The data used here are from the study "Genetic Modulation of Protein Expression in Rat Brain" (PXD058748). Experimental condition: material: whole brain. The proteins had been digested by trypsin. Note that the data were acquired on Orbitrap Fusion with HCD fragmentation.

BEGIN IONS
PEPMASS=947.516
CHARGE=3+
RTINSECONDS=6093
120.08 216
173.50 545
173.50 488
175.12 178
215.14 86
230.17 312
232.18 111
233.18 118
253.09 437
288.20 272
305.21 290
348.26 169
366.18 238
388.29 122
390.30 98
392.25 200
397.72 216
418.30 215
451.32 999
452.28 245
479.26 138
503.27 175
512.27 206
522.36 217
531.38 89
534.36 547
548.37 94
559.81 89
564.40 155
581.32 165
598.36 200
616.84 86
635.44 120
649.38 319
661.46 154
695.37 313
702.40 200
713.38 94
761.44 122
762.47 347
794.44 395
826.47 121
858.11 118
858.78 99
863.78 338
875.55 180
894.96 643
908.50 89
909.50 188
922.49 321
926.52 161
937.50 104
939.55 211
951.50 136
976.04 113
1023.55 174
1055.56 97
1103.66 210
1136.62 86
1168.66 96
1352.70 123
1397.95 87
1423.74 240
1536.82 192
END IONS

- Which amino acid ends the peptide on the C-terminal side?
  Lysine, symbol K.

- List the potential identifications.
  1) [TMTpro]-FENVQTLTDAIHDIILDM[Oxidation]K[TMTpro] (prob. 0.99)

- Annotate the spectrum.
  451.32: y(1) | 894.96: b(13)^2+ | 534.36: y(2)-CH4SO | 794.44: b(4) | 762.47: y(4)-CH4SO | 922.49: b(5) | 649.38: y(3)-CH4SO | 695.37: b(3) | 305.21: whole tag | 452.28: b(1) | 1423.74: b(10) | 366.18: internal-IHD | 120.08: Imm-F | 939.55: y(5) | 1103.66: y(7)-CH4SO | 598.36: y(2) | 1536.82: b(11) | 909.50: y(13)^2+ | 875.55: y(5)-CH4SO | 1023.55: b(6) | 581.32: b(2) | 479.26: internal-IHDI | 951.50: b(14)^2+ | 1352.70: b(9) | 826.47: y(4) | 713.38: y(3) | 1136.62: b(7)

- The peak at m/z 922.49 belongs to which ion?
  The ion b(5) accounts for m/z 922.49: the first 5 residues (FENVQ), charge 1+.

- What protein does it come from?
  Inositol polyphosphate-5-phosphatase F (Inpp5f, A0A8I5ZLP4), residues 428 to 446.

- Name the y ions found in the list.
  y1, y2, y3, y4, y5 and y13.